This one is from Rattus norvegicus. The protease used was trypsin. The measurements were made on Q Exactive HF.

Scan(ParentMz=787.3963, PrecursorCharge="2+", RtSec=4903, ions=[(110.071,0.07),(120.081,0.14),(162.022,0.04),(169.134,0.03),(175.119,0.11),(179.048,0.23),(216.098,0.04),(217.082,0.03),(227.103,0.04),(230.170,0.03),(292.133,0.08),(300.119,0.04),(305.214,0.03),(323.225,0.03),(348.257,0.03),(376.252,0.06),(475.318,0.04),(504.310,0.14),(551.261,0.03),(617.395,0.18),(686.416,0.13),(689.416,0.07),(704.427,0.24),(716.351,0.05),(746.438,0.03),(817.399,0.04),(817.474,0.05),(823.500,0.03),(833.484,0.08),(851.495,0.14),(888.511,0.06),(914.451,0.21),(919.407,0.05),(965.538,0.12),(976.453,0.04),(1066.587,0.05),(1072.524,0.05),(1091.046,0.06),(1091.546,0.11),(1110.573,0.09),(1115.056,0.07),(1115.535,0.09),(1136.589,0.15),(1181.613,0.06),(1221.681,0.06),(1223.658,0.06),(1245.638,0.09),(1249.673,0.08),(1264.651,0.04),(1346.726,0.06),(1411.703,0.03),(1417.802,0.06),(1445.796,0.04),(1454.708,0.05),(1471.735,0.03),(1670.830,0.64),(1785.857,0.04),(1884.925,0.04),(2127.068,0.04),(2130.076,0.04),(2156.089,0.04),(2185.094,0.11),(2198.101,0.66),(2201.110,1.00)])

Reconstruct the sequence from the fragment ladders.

The precursor m/z of 787.3963 at charge 2+ translates to a neutral mass of 1572.778 Da.

b ions, from the N-terminus, starting at a proton (1.007):
b1 376.252: +375.245 = A with the terminal +304.21
b2 504.310: +128.058 = Q
b3 617.395: +113.085 = L/I
b4 704.427: +87.032 = S
b5 851.495: +147.068 = F
b6 965.538: +114.043 = N
b7 1066.587: +101.049 = T
b8 1181.613: +115.026 = D
Delta (MH+ - H2O - last b): 374.16 = residues not identified by this step

Together the steps give [TMTpro]-AQLSFNTD<gap 374.16>, with each open stretch written as its mass. Read L as L or I.

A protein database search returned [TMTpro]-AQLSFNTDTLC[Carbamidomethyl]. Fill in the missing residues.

374.16: TLC[Carbamidomethyl], 374.162 by calculation
Whole peptide: calculated 1572.778 Da, measured 1572.778.

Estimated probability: 99%
Explained peaks:
F immonium	120.081
y1	179.048
y2	292.133
tag ion	305.214
a1	348.257
b1	376.252
b2	504.310
b3	617.395
b4-H2O	686.416
b4	704.427
a5	823.500
b5-H2O	833.484
b5	851.495
b6	965.538
b7	1066.587
b8	1181.613
b9-H2O	1264.651